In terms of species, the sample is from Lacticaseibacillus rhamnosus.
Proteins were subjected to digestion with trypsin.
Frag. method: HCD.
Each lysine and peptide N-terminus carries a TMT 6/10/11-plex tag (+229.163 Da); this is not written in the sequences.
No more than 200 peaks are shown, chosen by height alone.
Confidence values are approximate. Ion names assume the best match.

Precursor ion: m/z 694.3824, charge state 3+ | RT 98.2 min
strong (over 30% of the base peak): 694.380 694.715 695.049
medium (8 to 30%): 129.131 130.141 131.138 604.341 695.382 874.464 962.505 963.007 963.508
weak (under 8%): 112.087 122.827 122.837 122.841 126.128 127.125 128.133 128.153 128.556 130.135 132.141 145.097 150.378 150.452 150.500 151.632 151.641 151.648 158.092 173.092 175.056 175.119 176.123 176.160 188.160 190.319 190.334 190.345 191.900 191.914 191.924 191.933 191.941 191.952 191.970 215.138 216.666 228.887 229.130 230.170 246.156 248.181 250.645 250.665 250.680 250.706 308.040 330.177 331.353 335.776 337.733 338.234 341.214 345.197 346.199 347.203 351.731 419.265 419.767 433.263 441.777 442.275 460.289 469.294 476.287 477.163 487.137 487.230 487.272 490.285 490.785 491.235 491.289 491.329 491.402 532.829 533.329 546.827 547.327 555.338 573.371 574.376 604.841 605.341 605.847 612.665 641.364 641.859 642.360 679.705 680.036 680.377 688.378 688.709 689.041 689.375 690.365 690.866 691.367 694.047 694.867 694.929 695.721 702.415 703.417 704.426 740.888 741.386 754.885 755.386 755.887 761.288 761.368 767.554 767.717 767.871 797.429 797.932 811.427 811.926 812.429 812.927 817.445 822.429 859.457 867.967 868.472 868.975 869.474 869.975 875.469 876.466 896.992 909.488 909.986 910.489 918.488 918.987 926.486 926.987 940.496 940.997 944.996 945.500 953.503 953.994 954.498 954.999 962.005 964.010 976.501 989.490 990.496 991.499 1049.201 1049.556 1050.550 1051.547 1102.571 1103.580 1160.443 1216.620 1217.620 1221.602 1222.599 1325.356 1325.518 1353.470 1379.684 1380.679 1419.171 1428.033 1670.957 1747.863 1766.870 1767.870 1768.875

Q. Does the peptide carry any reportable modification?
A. None to report.

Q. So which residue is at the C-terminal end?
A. Arginine, written R.

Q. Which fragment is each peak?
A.
175.12,y(1)
246.16,y(2)
347.20,y(3)
460.29,y(4)
573.37,y(5)
702.42,y(6)
817.45,y(7)
874.46,y(8)
989.49,y(9)
1102.57,y(10)
1216.62,y(11)
1379.68,y(12)
868.98,y(13)^2
345.20,b(1)
351.73,b(2)^2
433.26,b(3)^2
490.29,b(4)^2
546.83,b(5)^2
604.34,b(6)^2
690.37,b(8)^2
754.89,b(9)^2
811.43,b(10)^2
867.97,b(11)^2
918.49,b(12)^2
158.09,y(1)-NH3
229.13,y(2)-NH3
330.18,y(3)-NH3
442.28,y(4)-H2O
859.46,b(11)-NH3^2
909.49,b(12)-H2O^2
909.99,b(12)-NH3^2
688.38,prec-H2O^3
688.71,prec-NH3^3
694.38,prec^3
145.10,int. TA-CO
173.09,int. TA
215.14,int. LT
112.09,R-NH3 immonium
230.17,tag ion
126.13,tag reporter
127.13,tag reporter
128.13,tag reporter
129.13,tag reporter
130.14,tag reporter
130.14,tag reporter
131.14,tag reporter
132.14,tag reporter+i
176.12,y(1)+i
346.20,b(1)+i
490.79,b(4)^2+i
491.29,b(4)^2+2i
547.33,b(5)^2+i
574.38,y(5)+i
604.84,b(6)^2+i
605.34,b(6)^2+2i
605.85,b(6)^2+3i
689.04,prec-NH3^3+i
689.38,prec-NH3^3+2i
690.87,b(8)^2+i
691.37,b(8)^2+2i
694.72,prec^3+i
695.05,prec^3+2i
695.38,prec^3+3i
703.42,y(6)+i
704.43,y(6)+2i
755.39,b(9)^2+i
755.89,b(9)^2+2i
811.93,b(10)^2+i
812.43,b(10)^2+2i
812.93,b(10)^2+3i
868.47,b(11)^2+i
869.47,y(13)^2+i
869.98,y(13)^2+2i
875.47,y(8)+i
876.47,y(8)+2i
910.49,b(12)-NH3^2+i
918.99,b(12)^2+i
990.50,y(9)+i
991.50,y(9)+2i
1103.58,y(10)+i
1217.62,y(11)+i
1380.68,y(12)+i

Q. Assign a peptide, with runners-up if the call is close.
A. {"DKYNLDGDELLTAR": "99%"}

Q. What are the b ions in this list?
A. b1, b2, b3, b4, b5, b6, b8, b9, b10, b11 and b12.

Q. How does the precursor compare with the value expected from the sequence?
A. From the calculated m/z, 694.3808, an error of +2.3 ppm follows.